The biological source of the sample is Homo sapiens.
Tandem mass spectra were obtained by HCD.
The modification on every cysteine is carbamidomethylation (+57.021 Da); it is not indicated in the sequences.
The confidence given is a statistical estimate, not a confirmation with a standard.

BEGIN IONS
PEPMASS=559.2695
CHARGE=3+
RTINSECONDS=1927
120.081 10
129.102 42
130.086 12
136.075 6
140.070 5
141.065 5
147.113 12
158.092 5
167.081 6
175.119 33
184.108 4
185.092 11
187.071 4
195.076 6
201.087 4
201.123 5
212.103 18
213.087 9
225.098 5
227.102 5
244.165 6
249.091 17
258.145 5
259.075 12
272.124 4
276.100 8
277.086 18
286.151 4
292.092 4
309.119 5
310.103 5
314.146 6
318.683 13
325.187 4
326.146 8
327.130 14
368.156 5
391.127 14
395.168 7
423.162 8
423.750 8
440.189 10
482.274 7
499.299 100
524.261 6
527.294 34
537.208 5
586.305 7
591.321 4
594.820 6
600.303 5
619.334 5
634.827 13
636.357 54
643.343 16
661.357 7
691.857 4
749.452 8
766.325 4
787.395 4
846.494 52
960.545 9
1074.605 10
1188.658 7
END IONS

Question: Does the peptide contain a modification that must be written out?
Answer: Yes. Modification list: oxidation on M1.

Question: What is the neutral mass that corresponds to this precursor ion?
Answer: First m/z − 1.00728, then × 3: 1674.787 Da.

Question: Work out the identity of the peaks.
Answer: y(1) +R = 175.119 | y(4) +PNL = 499.299 | y(5) +H = 636.357 | y(5)^2+ = 318.683 | y(6) +I = 749.452 | y(7) +P = 846.494 | y(7)^2+ = 423.750 | y(8) +N = 960.545 | y(10)^2+ +NN = 594.820 | y(11)^2+ +P = 643.343 | b(2) +M(ox)E = 277.086 | b(3) +N = 391.127 | y(1)-NH3 = 158.092 | y(4)-NH3 = 482.274 | y(5)-NH3 = 619.334 | y(10)-NH3^2+ = 586.305 | y(11)-NH3^2+ = 634.827 | y(12)-NH3^2+ = 691.857 | b(2)-CH4SO = 213.087 | b(2)-H2O = 259.075 | b(3)-CH4SO = 327.130 | a(2) = 249.091 | internal-NP-CO = 184.108 | internal-NP = 212.103 | internal-NPI = 325.187 | internal-NPN = 326.146 | internal-NPNN = 440.189

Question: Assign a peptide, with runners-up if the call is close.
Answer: {"M(ox)ENPNNNPIHPNLR": "99%"}

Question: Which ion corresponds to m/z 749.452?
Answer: The peak at m/z 749.452 is y(6): the last 6 residues (IHPNLR), charge 1+.

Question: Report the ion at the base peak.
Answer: The peak at m/z 499.299 is y(4): the last 4 residues (PNLR), charge 1+.